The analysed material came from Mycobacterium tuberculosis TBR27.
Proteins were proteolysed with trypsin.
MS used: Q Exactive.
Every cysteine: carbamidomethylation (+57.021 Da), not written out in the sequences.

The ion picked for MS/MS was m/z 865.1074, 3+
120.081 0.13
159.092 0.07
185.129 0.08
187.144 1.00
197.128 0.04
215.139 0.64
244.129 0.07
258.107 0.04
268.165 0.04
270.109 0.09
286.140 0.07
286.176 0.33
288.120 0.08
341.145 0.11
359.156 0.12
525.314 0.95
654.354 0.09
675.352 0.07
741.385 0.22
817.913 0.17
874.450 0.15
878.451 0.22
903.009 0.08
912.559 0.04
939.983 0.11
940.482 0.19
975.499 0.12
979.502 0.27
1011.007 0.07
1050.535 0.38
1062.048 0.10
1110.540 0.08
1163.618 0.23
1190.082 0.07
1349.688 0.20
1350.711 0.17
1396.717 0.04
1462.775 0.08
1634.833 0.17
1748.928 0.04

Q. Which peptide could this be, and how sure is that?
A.
1. TLAADTAAMIGDLWLATHSEPPVGR (confidence 99%)

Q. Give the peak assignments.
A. W immonium = 159.092 | internal LA = 185.129 | a2+ = 187.144 | b2-H2O+ = 197.128 | b2+ = 215.139 | internal TAA = 244.129 | internal AAD = 258.107 | b3-H2O+ = 268.165 | internal ADT-H2O = 270.109 | internal IGD = 286.140 | b3+ = 286.176 | internal ADT = 288.120 | internal AADT = 359.156 | y5+ = 525.314 | y6+ = 654.354 | y12++ = 675.352 | y7+ = 741.385 | y15++ = 817.913 | y16++ = 874.450 | y8+ = 878.451 | y17++ = 939.983 | y17++ isotope = 940.482 | y18++ = 975.499 | y9+ = 979.502 | y19++ = 1011.007 | y10+ = 1050.535 | y21-NH3++ = 1110.540 | y11+ = 1163.618 | y23++ = 1190.082 | y12+ = 1349.688 | y12+ isotope = 1350.711 | y13+ = 1462.775 | y15+ = 1634.833